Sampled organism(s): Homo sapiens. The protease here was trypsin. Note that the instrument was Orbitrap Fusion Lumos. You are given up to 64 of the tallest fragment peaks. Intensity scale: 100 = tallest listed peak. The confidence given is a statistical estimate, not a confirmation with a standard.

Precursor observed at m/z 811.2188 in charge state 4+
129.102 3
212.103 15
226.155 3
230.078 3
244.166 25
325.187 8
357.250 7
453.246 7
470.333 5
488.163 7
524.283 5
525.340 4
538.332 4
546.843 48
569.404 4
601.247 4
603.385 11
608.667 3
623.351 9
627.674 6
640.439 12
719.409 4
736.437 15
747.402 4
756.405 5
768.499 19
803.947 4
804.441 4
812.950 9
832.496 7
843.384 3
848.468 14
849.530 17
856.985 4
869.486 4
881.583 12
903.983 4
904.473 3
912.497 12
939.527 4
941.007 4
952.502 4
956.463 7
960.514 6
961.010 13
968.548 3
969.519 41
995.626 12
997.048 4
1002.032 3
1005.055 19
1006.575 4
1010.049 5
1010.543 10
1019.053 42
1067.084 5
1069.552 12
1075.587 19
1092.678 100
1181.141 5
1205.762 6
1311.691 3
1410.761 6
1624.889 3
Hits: {"NDEELNKLLGK(cam)VTIAQGGVLPNIQAVLLPK": "75%"}
Measured neutral mass: 3240.846 Da
Assignments:
y1-H2O 129.102
int PN 212.103
y2-H2O 226.155
b2 230.078
y2 244.166
int LPN 325.187
y3 357.250
int PNIQ 453.246
y4 470.333
b4 488.163
int PNIQA 524.283
y10-NH3++ 538.332
y10++ 546.843
y5 569.404
b5 601.247
y11++ 603.385
b16+++ 608.667
int PNIQAV 623.351
b17+++ 627.674
y6 640.439
b13-H2O++ 747.402
b13++ 756.405
y7 768.499
b14-H2O++ 803.947
b14-NH3++ 804.441
b14++ 812.950
b7 843.384
b15++ 848.468
y8 881.583
b16-NH3++ 903.983
b16++ 912.497
b17++ 941.007
b8 956.463
b18-H2O++ 960.514
b18-NH3++ 961.010
b18++ 969.519
y9 995.626
b19-H2O++ 1010.049
b19-NH3++ 1010.543
b19++ 1019.053
b20-NH3++ 1067.084
b9 1069.552
b20++ 1075.587
y10 1092.678
b22++ 1181.141
y11 1205.762
b11 1311.691
b12 1410.761
b14 1624.889